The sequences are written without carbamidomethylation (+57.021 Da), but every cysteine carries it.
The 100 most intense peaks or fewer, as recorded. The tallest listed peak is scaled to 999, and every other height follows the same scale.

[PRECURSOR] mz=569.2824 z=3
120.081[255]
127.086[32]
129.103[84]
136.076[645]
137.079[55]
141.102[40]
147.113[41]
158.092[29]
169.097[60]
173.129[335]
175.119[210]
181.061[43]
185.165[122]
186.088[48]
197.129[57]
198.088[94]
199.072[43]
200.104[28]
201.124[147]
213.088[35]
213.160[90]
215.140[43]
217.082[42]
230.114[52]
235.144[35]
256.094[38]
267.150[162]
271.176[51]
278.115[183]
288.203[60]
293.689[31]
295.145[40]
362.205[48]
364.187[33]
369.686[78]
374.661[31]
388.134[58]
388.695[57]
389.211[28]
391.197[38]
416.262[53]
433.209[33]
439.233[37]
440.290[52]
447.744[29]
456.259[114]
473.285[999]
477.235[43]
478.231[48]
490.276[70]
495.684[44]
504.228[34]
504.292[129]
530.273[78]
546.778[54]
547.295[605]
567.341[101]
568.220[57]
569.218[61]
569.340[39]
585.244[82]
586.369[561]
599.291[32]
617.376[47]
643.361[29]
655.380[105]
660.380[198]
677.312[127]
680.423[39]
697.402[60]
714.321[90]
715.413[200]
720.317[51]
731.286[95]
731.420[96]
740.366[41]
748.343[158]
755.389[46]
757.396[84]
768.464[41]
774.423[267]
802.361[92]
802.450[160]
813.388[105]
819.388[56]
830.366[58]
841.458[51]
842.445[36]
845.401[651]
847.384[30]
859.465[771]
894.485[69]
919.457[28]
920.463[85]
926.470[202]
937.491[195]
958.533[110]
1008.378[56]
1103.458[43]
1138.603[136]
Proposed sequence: M[Oxidation]EK[Carbamyl]HYVGSEIGQLR
P(correct): 85%
Other contenders: something else (15%)
Modifications: oxidation on M1 and carbamylation on K3; Molecular formula: C72H116N22O24S; Precursor mass error: +0.0 ppm; Explained intensity: 39%; Backbone bonds with an ion: 10 of 13; Measured neutral mass: 1704.825 Da; Residues whose order the peaks leave open: M1-H4
Interpreted peaks: 175.119 [y1] | 288.203 [y2] | 416.262 [y3] | 473.285 [y4] | 586.369 [y5] | 293.689 [y5++] | 715.413 [y6] | 802.450 [y7] | 859.465 [y8] | 958.533 [y9] | 585.244 [b4] | 374.661 [b5++] | 847.384 [b6] | 158.092 [y1-NH3] | 271.176 [y2-NH3] | 456.259 [y4-NH3] | 697.402 [y6-H2O] | 841.458 [y8-H2O] | 842.445 [y8-NH3] | 213.088 [b2-CH4SO] | 731.286 [b5-NH3] | 1103.458 [b9-NH3] | 819.388 [a6] | 136.076 [imm Y] | 137.079 [imm Y 13C]

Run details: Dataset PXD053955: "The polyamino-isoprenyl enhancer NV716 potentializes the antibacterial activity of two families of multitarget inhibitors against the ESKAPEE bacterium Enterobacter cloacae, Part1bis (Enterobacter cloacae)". Sample: Enterobacter cloacae. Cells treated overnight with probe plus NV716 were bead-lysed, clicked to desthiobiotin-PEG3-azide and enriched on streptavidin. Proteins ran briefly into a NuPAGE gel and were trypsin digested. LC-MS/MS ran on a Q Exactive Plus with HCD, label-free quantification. Experimental condition: strain: ATCC 23355; material: cell lysate; extract: streptavidin enrichment of click-labelled proteins. The protein sample was treated with trypsin for digestion. Run on Q Exactive Plus. Peaks come from MaxQuant's processed lists, in which most multiply charged fragments are given as 1+.